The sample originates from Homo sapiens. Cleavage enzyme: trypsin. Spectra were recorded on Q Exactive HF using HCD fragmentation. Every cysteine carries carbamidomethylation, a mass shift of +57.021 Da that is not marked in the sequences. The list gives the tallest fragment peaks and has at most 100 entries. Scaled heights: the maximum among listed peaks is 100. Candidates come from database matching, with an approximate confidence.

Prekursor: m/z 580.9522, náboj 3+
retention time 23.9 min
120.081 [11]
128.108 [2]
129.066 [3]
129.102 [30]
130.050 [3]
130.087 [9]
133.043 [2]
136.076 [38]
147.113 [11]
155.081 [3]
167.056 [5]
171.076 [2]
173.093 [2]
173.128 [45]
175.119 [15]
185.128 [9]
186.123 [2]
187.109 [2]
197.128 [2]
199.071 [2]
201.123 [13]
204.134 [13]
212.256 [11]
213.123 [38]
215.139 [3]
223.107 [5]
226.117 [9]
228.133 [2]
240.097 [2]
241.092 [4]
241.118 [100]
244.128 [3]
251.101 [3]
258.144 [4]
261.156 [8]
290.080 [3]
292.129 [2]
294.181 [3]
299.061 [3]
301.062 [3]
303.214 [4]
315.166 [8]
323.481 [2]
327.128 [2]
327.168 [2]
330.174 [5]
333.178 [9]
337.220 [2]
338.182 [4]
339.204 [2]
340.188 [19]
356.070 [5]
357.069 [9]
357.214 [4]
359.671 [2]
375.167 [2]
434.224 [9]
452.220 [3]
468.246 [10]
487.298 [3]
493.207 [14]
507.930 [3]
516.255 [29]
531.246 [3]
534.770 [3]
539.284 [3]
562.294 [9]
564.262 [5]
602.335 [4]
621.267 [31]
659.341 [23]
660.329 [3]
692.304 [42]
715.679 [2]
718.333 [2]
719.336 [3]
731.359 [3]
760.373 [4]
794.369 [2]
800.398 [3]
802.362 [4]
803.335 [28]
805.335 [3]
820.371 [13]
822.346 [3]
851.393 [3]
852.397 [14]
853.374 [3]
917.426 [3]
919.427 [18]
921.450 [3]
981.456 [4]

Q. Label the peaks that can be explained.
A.
* 147.113 = y1 +K
* 204.134 = y2 +G
* 333.178 = y3 +Q(+0.98)
* 434.224 = y4 +T
* 562.294 = y5 +Q
* 659.341 = y6 +P
* 330.174 = y6 2+
* 760.373 = y7 +T
* 602.335 = b5
* 731.359 = b6 +E
* 981.456 = b8 +SY
* 129.102 = y1-H2O
* 130.087 = y1-NH3
* 186.123 = y2-H2O
* 187.109 = y2-NH3
* 315.166 = y3-H2O
* 800.398 = b7-H2O
* 136.076 = imm Y

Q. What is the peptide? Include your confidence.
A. {"KPYNVESYTPQTQ(+0.98)GK": 0.99}

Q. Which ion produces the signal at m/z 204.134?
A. The identity of the m/z 204.134 peak is y2: the last 2 residues (GK), charge 1+.